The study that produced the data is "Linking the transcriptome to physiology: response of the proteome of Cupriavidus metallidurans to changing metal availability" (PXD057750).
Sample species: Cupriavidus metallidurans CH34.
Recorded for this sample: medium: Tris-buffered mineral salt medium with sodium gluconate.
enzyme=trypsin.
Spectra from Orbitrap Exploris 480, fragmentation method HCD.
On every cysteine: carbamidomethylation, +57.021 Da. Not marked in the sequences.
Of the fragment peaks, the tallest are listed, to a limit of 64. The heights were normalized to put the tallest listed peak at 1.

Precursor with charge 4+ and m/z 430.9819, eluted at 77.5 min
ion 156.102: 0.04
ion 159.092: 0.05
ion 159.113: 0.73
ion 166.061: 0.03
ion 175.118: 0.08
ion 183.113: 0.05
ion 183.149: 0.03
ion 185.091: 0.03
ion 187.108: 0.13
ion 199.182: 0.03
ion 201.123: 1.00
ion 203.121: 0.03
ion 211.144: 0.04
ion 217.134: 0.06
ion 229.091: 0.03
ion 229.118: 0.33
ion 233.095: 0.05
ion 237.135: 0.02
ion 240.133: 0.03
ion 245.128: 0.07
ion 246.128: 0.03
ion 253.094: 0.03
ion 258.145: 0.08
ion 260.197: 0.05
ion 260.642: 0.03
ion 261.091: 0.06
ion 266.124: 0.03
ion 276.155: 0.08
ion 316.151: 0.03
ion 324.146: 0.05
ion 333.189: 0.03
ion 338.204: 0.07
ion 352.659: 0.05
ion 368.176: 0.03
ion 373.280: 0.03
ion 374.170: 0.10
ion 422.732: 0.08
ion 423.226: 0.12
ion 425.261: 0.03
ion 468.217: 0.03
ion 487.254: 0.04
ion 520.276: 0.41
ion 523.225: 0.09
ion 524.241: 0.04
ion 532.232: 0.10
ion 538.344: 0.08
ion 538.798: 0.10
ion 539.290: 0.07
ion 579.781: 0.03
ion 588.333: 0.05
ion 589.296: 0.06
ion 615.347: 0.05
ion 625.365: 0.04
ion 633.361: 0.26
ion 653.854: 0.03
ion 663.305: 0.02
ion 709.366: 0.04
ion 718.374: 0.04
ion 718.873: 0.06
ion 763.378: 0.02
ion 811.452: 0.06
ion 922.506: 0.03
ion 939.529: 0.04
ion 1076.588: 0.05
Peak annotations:
a(2): 159.113
b(2): 187.108
y(9)(2+): 538.798
y(12)(2+)+i: 718.873
y(2): 260.197
y(10)(2+): 588.333
y(9): 1076.588
y(8): 939.529
y(5): 625.365
y(12)-H2O(2+): 709.366
y(12)(2+): 718.374
y(8)-NH3: 922.506
y(3): 373.280
SVE internal: 316.151
MVH internal: 368.176
y(11)(2+): 653.854
What it could be:
1. VSVEMVHQSVHDLLK, probability 99%
Modified residues: none
Precursor error: +0.4 ppm
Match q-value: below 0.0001
Protein match: Enzyme required for production of the extracellular factor (EF) 3-hydroxypalmitic acid methyl ester (3-OH PAME) (phcB, Q1LJ51)
Location: 368-382
Protein's organism: Cupriavidus metallidurans